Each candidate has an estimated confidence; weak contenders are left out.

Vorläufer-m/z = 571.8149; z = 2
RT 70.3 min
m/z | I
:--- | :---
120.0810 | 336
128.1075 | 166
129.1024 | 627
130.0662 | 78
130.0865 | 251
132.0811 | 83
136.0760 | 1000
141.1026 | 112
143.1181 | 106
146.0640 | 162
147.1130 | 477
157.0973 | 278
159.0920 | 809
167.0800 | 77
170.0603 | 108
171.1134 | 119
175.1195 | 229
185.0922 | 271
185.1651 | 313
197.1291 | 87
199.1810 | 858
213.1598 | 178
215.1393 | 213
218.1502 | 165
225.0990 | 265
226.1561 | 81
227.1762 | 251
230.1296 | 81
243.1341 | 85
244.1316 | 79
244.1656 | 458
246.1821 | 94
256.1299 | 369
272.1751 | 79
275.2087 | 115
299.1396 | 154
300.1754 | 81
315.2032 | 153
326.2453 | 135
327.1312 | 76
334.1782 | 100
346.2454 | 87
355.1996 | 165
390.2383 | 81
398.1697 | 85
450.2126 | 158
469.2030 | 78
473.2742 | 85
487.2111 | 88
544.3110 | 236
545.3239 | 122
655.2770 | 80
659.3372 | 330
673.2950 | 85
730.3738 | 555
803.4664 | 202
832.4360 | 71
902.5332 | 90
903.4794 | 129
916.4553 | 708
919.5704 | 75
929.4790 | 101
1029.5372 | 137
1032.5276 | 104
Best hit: ILWADAGTAPK (confidence 0.99)
Formula: C53H83N13O15 | Intensity explained: 45% | Bonds covered: 9 of 10 | Neutral mass: 1141.615 Da | Residues the ladder does not order: G7-T8
Explained peaks:
- 129.1024: y1-18
- 130.0865: y1-17
- 147.1130: y1
- 159.0920: imm. W
- 199.1810: a2
- 226.1561: y2-18
- 227.1762: b2
- 244.1656: y2
- 315.2032: y3
- 450.2126: y9-17^2
- 473.2742: y5
- 544.3110: y6
- 659.3372: y7
- 730.3738: y8
- 916.4553: y9
- 1029.5372: y10

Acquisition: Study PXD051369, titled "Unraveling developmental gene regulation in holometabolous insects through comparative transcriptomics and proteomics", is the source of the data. Sample: Bombyx mori. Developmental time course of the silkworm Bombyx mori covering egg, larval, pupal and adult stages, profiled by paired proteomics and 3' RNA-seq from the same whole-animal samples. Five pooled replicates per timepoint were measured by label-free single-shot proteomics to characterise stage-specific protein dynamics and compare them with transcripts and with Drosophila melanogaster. Sample details: material: whole animal; time: pupa, day 3 post-pupation; stage: pupa. Protease used: trypsin. The spectra come from Orbitrap Exploris 480, and fragmentation was by HCD.